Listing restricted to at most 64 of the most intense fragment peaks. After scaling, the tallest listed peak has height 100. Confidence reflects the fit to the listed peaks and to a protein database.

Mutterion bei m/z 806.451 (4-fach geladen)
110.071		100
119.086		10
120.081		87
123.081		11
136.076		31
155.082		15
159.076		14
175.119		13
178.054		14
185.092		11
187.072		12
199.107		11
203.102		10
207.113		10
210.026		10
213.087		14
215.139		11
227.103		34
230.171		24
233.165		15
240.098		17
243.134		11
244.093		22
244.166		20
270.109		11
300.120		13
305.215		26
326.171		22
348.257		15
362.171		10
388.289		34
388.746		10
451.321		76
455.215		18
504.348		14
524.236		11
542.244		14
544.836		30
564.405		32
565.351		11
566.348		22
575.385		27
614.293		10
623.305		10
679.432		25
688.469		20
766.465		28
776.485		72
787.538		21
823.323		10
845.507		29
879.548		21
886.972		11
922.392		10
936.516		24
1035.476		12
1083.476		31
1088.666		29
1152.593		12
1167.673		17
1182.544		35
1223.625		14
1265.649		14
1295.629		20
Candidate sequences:
1) AK[TMTpro]AIVTTASLVPEVESVASEC[Carbamidomethyl]PDLK[TMTpro] [90%]
Chemical formula: C129[13C]14H242N30[15N]4O46S; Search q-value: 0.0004; Protein match: Acyl-coenzyme A synthetase ACSM1, mitochondrial (Acsm1, Q91VA0); Position in protein: 155-179; Species: Mus musculus; Order not shown by the fragments: A1-K2, T6-V17, S19-E20
Fragment matches: 244.17 -> b2-NH3 2+, 305.22 -> cleaved tag, 326.17 -> internal-VPE, 388.75 -> y4 2+, 451.32 -> y1, 455.22 -> internal-PEVE, 504.35 -> b2, 542.24 -> internal-PEVES, 564.41 -> y2, 565.35 -> b9-H2O 2+, 575.39 -> b3, 679.43 -> y3, 688.47 -> b4, 776.49 -> y4, 787.54 -> b5, 936.52 -> y5, 1152.59 -> y7, 1223.63 -> y8

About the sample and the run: The study covers Acyrthosiphon pisum and Mus musculus. The sample: material: tissue membrane protein fraction (pooled TMT mix of six tissues); tmt channels: kidney, heart, brain, liver, brown adipose tissue, white adipose tissue (2 replicates each), tissue mixture; extract: SDC-ACE enriched de-palmitoylated peptides; method: TMTpro labelling, high pH RP fractionation, Orbitrap Exploris 480, HCD; fraction: high pH fraction 05. Proteolysis: trypsin. Fragmentation type: HCD.